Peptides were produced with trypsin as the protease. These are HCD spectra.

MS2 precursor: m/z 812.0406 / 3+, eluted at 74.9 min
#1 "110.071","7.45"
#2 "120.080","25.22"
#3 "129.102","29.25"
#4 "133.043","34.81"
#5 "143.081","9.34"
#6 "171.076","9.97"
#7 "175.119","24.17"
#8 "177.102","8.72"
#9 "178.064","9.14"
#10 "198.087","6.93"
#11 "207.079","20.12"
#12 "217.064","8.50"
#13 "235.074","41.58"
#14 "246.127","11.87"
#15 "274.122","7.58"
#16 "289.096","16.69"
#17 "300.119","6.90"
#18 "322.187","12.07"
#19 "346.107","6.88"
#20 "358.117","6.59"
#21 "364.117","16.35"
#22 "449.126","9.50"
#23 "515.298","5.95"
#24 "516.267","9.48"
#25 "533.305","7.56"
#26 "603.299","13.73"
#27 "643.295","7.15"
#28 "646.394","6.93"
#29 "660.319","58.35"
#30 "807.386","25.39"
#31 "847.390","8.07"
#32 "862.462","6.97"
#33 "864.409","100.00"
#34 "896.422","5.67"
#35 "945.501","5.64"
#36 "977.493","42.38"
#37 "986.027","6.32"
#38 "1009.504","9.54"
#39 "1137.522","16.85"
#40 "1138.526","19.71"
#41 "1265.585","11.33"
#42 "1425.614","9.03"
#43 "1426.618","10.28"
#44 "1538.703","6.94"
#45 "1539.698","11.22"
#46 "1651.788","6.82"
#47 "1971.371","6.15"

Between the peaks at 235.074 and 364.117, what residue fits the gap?
Taking the difference yields 129.043, in agreement with glutamate (E), residue mass 129.043.

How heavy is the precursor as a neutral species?
From (m/z − 1.00728) × 3 we get 2433.100 Da.

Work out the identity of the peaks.
y8	864.409
y6	660.319
y9	977.493
b2	235.074
immonium C(cam)	133.043
y7	807.386
immonium F	120.080
y1	175.119
a2	207.079
y10 13C	1138.526
y10	1137.522
int(C(cam)Q)	289.096
b3	364.117
y5	603.299
y2	322.187
int(LC(cam)-CO)	246.127
y11	1265.585
y13 13C	1539.698
y12 13C	1426.618
b2-CH4SO	171.076
b9	1009.504
int(C(cam)QC(cam))	449.126
y4	516.267
y12	1425.614
b2-H2O	217.064
y8-NH3	847.390
int(LC(cam))	274.122
immonium H	110.071
y6-NH3	643.295
y13	1538.703
b3-CH4SO	300.119
b3-H2O	346.107
y14	1651.788
int(KLLC(cam))	515.298
b8	896.422
b9-CH4SO	945.501

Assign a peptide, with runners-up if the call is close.
M(ox)SESGFKLLC(cam)QC(cam)LGFGSGHFR
Probability correct: 99%

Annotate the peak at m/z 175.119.
That's y1 at m/z 175.119, in other words the last residue (R), charge 1+.

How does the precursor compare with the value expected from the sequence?
That is an error of -1.2 ppm, since the calculated m/z is 812.0415.

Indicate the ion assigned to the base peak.
At m/z 864.409: y8, corresponding to the last 8 residues (GFGSGHFR), charge 1+.